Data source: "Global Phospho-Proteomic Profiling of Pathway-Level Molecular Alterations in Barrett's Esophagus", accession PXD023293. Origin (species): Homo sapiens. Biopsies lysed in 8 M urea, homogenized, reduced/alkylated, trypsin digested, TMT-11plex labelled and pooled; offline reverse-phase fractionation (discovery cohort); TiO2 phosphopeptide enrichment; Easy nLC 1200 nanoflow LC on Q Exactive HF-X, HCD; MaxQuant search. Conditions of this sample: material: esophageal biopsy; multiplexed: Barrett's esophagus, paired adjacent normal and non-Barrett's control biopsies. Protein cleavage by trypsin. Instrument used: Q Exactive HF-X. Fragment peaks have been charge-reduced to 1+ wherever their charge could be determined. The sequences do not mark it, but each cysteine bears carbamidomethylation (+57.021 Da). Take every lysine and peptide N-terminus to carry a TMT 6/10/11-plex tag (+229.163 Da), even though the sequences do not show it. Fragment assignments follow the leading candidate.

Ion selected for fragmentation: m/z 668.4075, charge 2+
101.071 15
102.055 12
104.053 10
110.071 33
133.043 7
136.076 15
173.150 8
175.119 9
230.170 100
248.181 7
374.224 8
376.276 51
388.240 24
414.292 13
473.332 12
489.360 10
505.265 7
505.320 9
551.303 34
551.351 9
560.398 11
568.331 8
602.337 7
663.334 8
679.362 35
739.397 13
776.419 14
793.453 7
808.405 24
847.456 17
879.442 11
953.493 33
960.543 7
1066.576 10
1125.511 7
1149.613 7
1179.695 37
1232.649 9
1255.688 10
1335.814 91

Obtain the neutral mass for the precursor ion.
M = (m/z − 1.00728) × 2 = 1334.800 Da.

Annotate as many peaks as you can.
y1	376.276
y2	489.360
y3	560.398
b2	374.224
b3	505.265
b5	663.334
b6	776.419
b7	847.456
b8	960.543
precursor	1335.814
imm(M)	104.053
cleaved tag	230.170

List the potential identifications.
GSMTGLALK
Assignment confidence: very strong

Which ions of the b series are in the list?
b2, b3, b5, b6, b7 and b8.